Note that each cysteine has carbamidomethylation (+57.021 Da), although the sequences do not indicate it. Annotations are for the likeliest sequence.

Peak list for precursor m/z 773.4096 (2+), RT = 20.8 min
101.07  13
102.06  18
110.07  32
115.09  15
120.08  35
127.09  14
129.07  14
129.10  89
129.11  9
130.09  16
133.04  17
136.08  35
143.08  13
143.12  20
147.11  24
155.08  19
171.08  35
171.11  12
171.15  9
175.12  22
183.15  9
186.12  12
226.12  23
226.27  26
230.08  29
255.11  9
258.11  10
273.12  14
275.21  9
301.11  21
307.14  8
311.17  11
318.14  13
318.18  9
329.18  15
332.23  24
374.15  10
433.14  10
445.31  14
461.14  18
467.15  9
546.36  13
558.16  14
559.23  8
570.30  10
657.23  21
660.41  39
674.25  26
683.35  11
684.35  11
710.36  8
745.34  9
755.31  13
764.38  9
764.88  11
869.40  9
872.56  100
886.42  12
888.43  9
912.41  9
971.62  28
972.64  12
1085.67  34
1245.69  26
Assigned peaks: y_1 +K 147.11, y_2 +K 275.21, y_3 +G 332.23, y_4 +L 445.31, y_5 +T 546.36, y_6 +N 660.41, y_8 +VI 872.56, y_9 +V 971.62, y_10 +N 1085.67, y_11 +C 1245.69, b_3 +N[+0.9840]GG 230.08, b_4 +A 301.11, b_5 +C 461.14, b_7 +NV 674.25, b_9 +VI 886.42, y_1-H2O 129.10, y_1-NH3 130.09, b_6-NH3 558.16, b_7-NH3 657.23, b_8-H2O 755.31, a_4 273.12, precursor-NH3(2+) 764.88, GA-CO internal 101.07, GA internal 129.07, LG-CO internal 143.12, LG internal 171.11, GK internal 186.12, INT-H2O internal 311.17, INT internal 329.18, CNV internal 374.15, imm. C(cam) 133.04
Best match: N[+0.9840]GGACNVVINTLGKK, high
Modified residues: deamidation on N1 | Intensity explained: 60% | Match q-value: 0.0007 | Residues the ladder does not order: N1-G3, V8-I9

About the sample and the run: The proteins underwent trypsin digestion. The spectra were recorded on Orbitrap Exploris 480.